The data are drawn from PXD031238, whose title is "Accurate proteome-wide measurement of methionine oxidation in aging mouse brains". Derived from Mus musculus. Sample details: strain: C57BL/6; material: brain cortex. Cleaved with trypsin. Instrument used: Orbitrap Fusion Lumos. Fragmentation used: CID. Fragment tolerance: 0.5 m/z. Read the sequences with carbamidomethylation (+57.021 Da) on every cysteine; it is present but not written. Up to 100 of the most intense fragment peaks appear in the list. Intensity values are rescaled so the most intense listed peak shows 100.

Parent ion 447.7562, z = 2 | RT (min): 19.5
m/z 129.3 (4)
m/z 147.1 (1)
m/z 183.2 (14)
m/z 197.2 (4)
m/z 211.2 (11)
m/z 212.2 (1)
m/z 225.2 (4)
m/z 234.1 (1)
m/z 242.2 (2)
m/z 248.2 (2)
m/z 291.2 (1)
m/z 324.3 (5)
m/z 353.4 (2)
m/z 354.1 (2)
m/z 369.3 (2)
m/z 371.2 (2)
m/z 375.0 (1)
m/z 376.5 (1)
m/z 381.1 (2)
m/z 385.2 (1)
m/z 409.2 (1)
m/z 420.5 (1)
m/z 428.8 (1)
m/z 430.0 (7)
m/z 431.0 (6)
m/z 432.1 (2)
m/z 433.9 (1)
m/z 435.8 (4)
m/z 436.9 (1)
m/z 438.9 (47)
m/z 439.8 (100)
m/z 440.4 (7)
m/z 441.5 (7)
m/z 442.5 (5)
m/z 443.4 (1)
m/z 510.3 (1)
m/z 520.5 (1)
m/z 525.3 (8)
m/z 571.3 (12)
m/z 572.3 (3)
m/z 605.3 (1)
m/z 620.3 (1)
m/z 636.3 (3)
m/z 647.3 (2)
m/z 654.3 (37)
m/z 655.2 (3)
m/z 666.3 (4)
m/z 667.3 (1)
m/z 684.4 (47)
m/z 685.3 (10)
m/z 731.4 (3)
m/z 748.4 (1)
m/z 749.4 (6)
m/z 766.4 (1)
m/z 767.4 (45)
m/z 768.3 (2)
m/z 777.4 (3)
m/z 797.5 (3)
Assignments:
- y2, 248.2
- y5, 571.3
- y6, 684.4
- y7, 797.5
- b2, 211.2
- b3, 324.3
- b6, 647.3
- y6-H2O, 666.3
- a2, 183.2
- a4, 353.4
- precursor-H2O²⁺, 438.9
- y5 M+1, 572.3
- y6 M+1, 685.3
Possible peptides:
* PILGEHTK | 99%
Formula: C40H67N11O12 | Calculated mass: 893.4971 Da | Matched intensity: 36% | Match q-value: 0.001 | Stretches of unproven order: G4-H6, T7-K8